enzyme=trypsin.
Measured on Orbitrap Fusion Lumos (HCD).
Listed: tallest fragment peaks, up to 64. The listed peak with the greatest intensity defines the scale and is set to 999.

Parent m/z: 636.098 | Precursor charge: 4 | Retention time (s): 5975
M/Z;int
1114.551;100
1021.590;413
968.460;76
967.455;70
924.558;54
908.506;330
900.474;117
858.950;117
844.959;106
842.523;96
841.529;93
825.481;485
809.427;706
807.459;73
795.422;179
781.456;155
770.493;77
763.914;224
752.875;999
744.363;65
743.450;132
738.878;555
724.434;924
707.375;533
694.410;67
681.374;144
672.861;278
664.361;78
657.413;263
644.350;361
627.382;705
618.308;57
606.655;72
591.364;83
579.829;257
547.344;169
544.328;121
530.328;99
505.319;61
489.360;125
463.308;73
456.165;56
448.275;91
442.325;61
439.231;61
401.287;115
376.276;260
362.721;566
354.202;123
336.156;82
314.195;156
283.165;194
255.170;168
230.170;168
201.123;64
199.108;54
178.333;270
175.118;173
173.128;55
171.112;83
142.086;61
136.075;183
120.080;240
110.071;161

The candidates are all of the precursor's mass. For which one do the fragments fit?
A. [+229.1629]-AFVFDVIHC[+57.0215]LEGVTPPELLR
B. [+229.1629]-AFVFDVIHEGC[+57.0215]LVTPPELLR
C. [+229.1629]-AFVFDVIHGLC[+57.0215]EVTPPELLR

Selected: B, [+229.1629]-AFVFDVIHEGC[+57.0215]LVTPPELLR.

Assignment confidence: 0.99
Ions assigned: 110.071 is imm. H, 120.080 is imm. F, 171.112 is internal-TP-CO, 173.128 is internal-VT-CO, 175.118 is y1, 199.108 is internal-TP, 201.123 is internal-VT, 230.170 is whole tag, 314.195 is y5++, 362.721 is y6++, 401.287 is y3, 448.275 is b2, 530.328 is y4, 547.344 is b3, 579.829 is b8++, 627.382 is y5, 644.350 is b9++, 672.861 is b10++, 694.410 is b4, 724.434 is y6, 752.875 is b11++, 825.481 is y7, 858.950 is b13++, 900.474 is b14-H2O++, 908.506 is b6, 924.558 is y8, 1021.590 is b7